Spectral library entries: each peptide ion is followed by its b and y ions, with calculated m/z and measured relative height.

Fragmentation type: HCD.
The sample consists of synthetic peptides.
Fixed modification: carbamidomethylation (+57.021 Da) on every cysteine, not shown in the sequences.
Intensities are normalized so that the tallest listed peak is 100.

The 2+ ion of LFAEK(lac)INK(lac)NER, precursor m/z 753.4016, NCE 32
175.119[31%] = y1+
261.160[84%] = b2+
304.162[10%] = y2+
332.197[21%] = b3+
418.204[26%] = y3+
423.227[1%] = y6++
461.239[11%] = b4+
523.285[13%] = y7++
587.807[2%] = y8++
618.321[23%] = y4+
623.325[8%] = y9++
661.356[10%] = b5+
696.859[3%] = y10++
732.363[100%] = y5+
774.440[2%] = b6+
845.448[88%] = y6+
888.483[1%] = b7+
1045.564[58%] = y7+
1088.599[1%] = b8+
1174.606[36%] = y8+
1245.643[66%] = y9+
1392.712[3%] = y10+

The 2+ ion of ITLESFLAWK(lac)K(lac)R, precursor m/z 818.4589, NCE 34
175.119[35%] = y1+
215.139[45%] = b2+
328.223[2%] = b3+
375.235[18%] = y2+
457.266[3%] = b4+
544.298[3%] = b5+
575.351[35%] = y3+
761.430[68%] = y4+
832.468[100%] = y5+
945.552[66%] = y6+
1092.620[51%] = y7+
1179.652[94%] = y8+
1308.695[49%] = y9+
1421.779[34%] = y10+
1522.826[8%] = y11+

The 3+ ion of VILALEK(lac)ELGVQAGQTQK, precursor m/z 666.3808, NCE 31
138.089[4%] = y2++
147.113[56%] = y1+
213.160[100%] = b2+
275.171[9%] = y2+
326.244[13%] = b3+
376.219[23%] = y3+
380.701[8%] = y7++
397.281[26%] = b4+
420.265[5%] = b7++
430.235[13%] = y8++
458.746[3%] = y9++
504.278[8%] = y4+
510.365[20%] = b5+
561.299[48%] = y5+
619.374[4%] = b11++
632.336[65%] = y6+
683.403[3%] = b12++
760.395[63%] = y7+
811.462[3%] = b15++
836.449[12%] = y15++
839.524[11%] = b7+
859.463[15%] = y8+
861.985[4%] = b16++
916.485[34%] = y9+
968.566[11%] = b8+
1029.569[34%] = y10+
1138.672[12%] = b10+
1358.727[1%] = y12+
1487.770[1%] = y13+

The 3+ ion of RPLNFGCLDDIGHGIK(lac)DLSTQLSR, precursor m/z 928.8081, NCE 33
175.119[16%] = y1+
254.161[2%] = b2+
262.151[8%] = y2+
375.235[7%] = y3+
481.288[5%] = b4+
503.294[5%] = y4+
604.341[9%] = y5+
628.357[3%] = b5+
685.378[2%] = b6+
691.373[20%] = y6+
713.886[43%] = y12++
742.397[18%] = y13++
776.870[25%] = b14++
798.939[17%] = y14++
804.457[39%] = y7+
856.452[6%] = y15++
919.484[44%] = y8+
1119.600[64%] = y9+
1152.568[2%] = y20++
1188.547[3%] = b10+
1232.684[25%] = y10+
1289.706[100%] = y11+
1358.652[23%] = b12+
1552.733[7%] = b14+

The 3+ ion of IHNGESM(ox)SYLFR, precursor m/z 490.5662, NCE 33
175.119[53%] = y1+
218.139[3%] = y3++
251.150[49%] = b2+
322.187[51%] = y2+
365.193[12%] = b3+
422.215[8%] = b4+
435.271[100%] = y3+
551.257[22%] = b5+
598.335[51%] = y4+
638.289[18%] = b6+
685.367[95%] = y5+
785.325[4%] = b7+
832.402[3%] = y6+
872.357[6%] = b8+

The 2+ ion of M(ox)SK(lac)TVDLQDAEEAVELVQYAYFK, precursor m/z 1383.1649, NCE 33
147.113[19%] = y1+
294.181[30%] = y2+
435.191[100%] = b3+
457.245[39%] = y3+
528.282[41%] = y4+
536.238[30%] = b4+
635.307[8%] = b5+
691.345[34%] = y5+
750.334[22%] = b6+
803.369[12%] = b14++
819.404[56%] = y6+
918.472[29%] = y7+
1031.556[19%] = y8+
1160.599[27%] = y9+
1330.704[18%] = y11+
1459.747[14%] = y12+

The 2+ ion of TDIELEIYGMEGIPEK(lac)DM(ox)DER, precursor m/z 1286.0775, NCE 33
175.119[16%] = y1+
217.082[14%] = b2+
304.162[81%] = y2+
330.166[26%] = b3+
419.188[6%] = y3+
459.209[48%] = b4+
566.224[14%] = y4+
572.293[31%] = b5+
681.251[5%] = y5+
701.335[47%] = b6+
814.419[9%] = b7+
881.367[8%] = y6+
1107.462[100%] = y8+
1277.568[27%] = y10+
1406.610[9%] = y11+
1594.672[16%] = y13+
1757.736[8%] = y14+

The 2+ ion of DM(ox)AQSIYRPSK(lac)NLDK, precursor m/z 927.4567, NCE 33
147.113[92%] = y1+
262.140[76%] = y2+
263.070[100%] = b2+
334.107[44%] = b3+
375.224[36%] = y3+
462.165[15%] = b4+
489.267[24%] = y4+
549.197[10%] = b5+
653.362[5%] = y10++
689.383[9%] = y5+
696.878[8%] = y11++
760.907[45%] = y12++
776.415[20%] = y6+
796.426[36%] = y13++
869.943[12%] = y14++
873.468[57%] = y7+
981.446[27%] = b8+
1029.569[24%] = y8+
1192.632[66%] = y9+
1305.716[33%] = y10+
1365.647[7%] = b11+
1392.748[73%] = y11+
1479.690[11%] = b12+
1520.807[19%] = y12+
1591.844[23%] = y13+
1707.801[10%] = b14+

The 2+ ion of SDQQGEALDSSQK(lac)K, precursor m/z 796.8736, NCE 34
147.113[33%] = y1+
203.066[27%] = b2+
331.125[56%] = b3+
347.229[34%] = y2+
459.183[36%] = b4+
475.287[10%] = y3+
516.205[6%] = b5+
562.320[19%] = y4+
649.352[46%] = y5+
764.378[57%] = y6+
829.369[6%] = b8+
877.463[37%] = y7+
948.500[58%] = y8+
1077.542[14%] = y9+
1134.564[100%] = y10+
1262.622[20%] = y11+

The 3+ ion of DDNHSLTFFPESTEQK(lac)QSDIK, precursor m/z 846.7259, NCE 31
147.113[79%] = y1+
260.197[56%] = y2+
375.224[47%] = y3+
459.748[5%] = y7++
462.256[36%] = y4+
482.163[8%] = b4+
524.269[6%] = y8++
539.235[3%] = b9++
569.195[24%] = b5+
590.314[42%] = y5+
682.279[27%] = b6+
731.357[86%] = y12++
783.327[42%] = b7+
790.430[45%] = y6+
804.891[4%] = y13++
918.489[35%] = y7+
930.395[44%] = b8+
1047.532[47%] = y8+
1077.464[100%] = b9+
1148.579[13%] = y9+
1196.532[4%] = b20++
1235.611[34%] = y10+
1303.559[8%] = b11+
1364.654[10%] = y11+
1461.707[32%] = y12+
1620.681[5%] = b14+

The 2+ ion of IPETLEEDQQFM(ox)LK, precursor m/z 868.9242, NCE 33
147.113[63%] = y1+
211.144[57%] = b2+
260.197[40%] = y2+
340.187[38%] = b3+
407.232[47%] = y3+
441.234[58%] = b4+
554.301[48%] = y4+
682.359[21%] = y5+
683.361[18%] = b6+
810.418[33%] = y6+
812.382[42%] = y13++
925.445[38%] = y7+
927.431[20%] = b8+
1054.487[53%] = y8+
1055.489[40%] = b9+
1183.530[100%] = y9+
1183.548[100%] = b10+
1296.614[45%] = y10+
1330.616[10%] = b11+
1397.662[59%] = y11+
1526.704[22%] = y12+
1623.757[8%] = y13+

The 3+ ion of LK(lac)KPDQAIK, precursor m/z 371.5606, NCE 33
147.113[57%] = y1+
260.197[20%] = y2+
270.181[1%] = b4++
314.207[29%] = b2+
327.695[8%] = b5++
331.234[19%] = y3+
336.190[3%] = y6++
391.724[4%] = b6++
400.237[6%] = y7++
427.243[2%] = b7++
442.302[2%] = b3+
459.293[19%] = y4+
500.295[11%] = y8++
539.355[1%] = b4+
574.320[13%] = y5+
671.372[100%] = y6+
782.441[3%] = b6+
799.467[10%] = y7+
853.478[8%] = b7+

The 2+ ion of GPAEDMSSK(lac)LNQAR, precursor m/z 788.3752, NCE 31
155.081[53%] = b2+
175.119[100%] = y1+
226.119[20%] = b3+
246.156[7%] = y2+
355.161[7%] = b4+
374.215[4%] = y3+
470.188[2%] = b5+
488.258[18%] = y4+
488.265[18%] = y8++
553.785[2%] = y9++
601.229[2%] = b6+
601.342[6%] = y5+
601.772[2%] = b11++
611.298[2%] = y10++
665.801[2%] = b12++
688.261[1%] = b7+
711.338[7%] = y12++
759.865[3%] = y13++
775.293[1%] = b8+
801.458[6%] = y6+
888.490[15%] = y7+
975.409[1%] = b9+
975.522[26%] = y8+
1106.562[9%] = y9+
1221.589[8%] = y10+
1350.632[5%] = y11+
1421.669[5%] = y12+